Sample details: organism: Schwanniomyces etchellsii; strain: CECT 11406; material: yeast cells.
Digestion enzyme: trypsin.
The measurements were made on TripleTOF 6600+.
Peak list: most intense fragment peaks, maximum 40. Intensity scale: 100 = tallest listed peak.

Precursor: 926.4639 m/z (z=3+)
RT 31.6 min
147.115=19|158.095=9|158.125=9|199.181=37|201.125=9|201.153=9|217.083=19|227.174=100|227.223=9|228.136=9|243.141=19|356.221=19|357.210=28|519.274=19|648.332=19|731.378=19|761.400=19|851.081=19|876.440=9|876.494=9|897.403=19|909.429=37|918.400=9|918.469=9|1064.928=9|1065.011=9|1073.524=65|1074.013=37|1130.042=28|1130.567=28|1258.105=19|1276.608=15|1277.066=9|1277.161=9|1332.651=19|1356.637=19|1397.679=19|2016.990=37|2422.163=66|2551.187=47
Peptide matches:
1. ILEYIETVFSDEEKKGFTTEEAAK - strong
Modifications: none
Chemical formula: C125H193N27O44
Calculated monoisotopic mass: 2776.3695 Da
Backbone bonds with an ion: 8 of 23
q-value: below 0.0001
Measured neutral mass: 2776.370 Da
Explained peaks:
147.115=19 y1|158.095=9 unassigned|158.125=9 unassigned|199.181=37 a2|201.125=9 y2-NH3|201.153=9 unassigned|217.083=19 unassigned|227.174=100 b2|227.223=9 unassigned|228.136=9 unassigned|243.141=19 unassigned|356.221=19 b3|357.210=28 unassigned|519.274=19 b4|648.332=19 y6|731.378=19 unassigned|761.400=19 b6|851.081=19 unassigned|876.440=9 unassigned|876.494=9 unassigned|897.403=19 unassigned|909.429=37 unassigned|918.400=9 unassigned|918.469=9 unassigned|1064.928=9 unassigned|1065.011=9 y19-NH3++|1073.524=65 y19++|1074.013=37 unassigned|1130.042=28 y20++|1130.567=28 unassigned|1258.105=19 unassigned|1276.608=15 unassigned|1277.066=9 unassigned|1277.161=9 unassigned|1332.651=19 y23++|1356.637=19 unassigned|1397.679=19 unassigned|2016.990=37 y18|2422.163=66 y21|2551.187=47 y22